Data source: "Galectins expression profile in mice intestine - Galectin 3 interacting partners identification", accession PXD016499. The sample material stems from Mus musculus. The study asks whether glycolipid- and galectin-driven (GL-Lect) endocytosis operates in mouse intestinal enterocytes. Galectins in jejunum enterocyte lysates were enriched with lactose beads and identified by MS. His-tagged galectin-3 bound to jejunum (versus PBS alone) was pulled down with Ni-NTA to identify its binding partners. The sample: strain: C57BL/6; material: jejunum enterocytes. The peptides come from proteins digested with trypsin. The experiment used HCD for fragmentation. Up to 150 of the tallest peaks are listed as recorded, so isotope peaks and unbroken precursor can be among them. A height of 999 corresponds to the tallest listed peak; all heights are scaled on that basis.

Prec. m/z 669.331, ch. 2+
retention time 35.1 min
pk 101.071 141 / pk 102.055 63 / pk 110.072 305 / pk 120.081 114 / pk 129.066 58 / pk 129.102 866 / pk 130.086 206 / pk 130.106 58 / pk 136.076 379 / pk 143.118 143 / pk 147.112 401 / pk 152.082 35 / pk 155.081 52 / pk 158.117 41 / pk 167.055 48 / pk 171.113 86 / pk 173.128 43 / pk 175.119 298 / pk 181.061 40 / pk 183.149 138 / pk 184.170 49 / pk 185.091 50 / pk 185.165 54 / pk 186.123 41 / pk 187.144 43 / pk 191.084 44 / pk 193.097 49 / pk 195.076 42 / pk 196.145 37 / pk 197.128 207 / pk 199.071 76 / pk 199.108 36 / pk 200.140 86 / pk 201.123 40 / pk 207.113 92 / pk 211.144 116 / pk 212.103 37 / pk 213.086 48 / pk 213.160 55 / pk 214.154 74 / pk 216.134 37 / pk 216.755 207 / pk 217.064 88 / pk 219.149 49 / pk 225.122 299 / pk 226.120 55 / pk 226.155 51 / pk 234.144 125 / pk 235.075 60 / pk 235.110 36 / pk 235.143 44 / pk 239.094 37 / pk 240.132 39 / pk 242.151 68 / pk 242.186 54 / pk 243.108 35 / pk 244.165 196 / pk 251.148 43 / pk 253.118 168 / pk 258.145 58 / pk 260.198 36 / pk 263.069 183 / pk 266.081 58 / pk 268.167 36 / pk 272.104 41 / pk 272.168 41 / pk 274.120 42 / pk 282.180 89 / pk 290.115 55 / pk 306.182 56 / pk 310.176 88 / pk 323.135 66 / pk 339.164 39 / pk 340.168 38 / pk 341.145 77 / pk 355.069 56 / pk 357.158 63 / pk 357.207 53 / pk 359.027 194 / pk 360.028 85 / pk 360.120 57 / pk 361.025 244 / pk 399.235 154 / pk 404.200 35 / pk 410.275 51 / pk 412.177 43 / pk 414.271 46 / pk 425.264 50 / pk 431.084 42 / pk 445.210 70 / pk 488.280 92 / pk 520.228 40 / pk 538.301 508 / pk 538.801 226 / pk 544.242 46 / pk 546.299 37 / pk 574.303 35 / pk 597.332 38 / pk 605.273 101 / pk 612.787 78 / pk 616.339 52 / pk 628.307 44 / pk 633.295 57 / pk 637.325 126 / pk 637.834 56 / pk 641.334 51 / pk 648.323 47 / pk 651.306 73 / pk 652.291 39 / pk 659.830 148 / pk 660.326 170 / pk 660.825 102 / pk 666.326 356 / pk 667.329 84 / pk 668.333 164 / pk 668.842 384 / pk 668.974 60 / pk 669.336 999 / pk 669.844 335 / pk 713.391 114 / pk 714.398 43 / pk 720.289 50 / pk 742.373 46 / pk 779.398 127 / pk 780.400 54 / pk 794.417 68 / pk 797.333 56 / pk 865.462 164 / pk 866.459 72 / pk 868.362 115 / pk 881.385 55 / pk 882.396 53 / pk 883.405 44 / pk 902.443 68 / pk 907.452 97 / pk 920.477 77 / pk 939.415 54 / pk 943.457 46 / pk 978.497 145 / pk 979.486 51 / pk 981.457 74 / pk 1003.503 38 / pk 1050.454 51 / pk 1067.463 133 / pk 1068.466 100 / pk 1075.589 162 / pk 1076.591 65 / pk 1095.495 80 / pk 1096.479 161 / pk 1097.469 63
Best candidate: M(ox)DPLAKPMQYK
Match confidence: 99%
Mods: oxidation on M1
Formula: C59H96N14O17S2
Calculated monoisotopic mass: 1336.6519 Da
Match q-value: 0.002
Protein's organism: Mus musculus
Neutral mass: 1336.647 Da
Order not shown by the fragments: M1-D2, P7-Q9
Identified fragments:
101.071: Imm-Q
129.102: y1-H2O+
130.086: y1-NH3+
130.106: y1-H2O+ isotope
136.076: Imm-Y
147.112: y1+
199.071: b2-CH4SO+
235.075: a2+
263.069: b2+
282.180: int(PLA)
310.176: y2+
357.158: int(PMQ)
360.120: b3+
410.275: int(PLAK)
538.301: y9++
538.801: y9++ isotope
544.242: b5+
660.326: p-H2O++
660.825: p-H2O++ isotope
666.326: y5+
667.329: y5+ isotope
669.336: p++
669.844: p++ isotope
794.417: y6+
865.462: y7+
866.459: y7+ isotope
1075.589: y9+
1076.591: y9+ isotope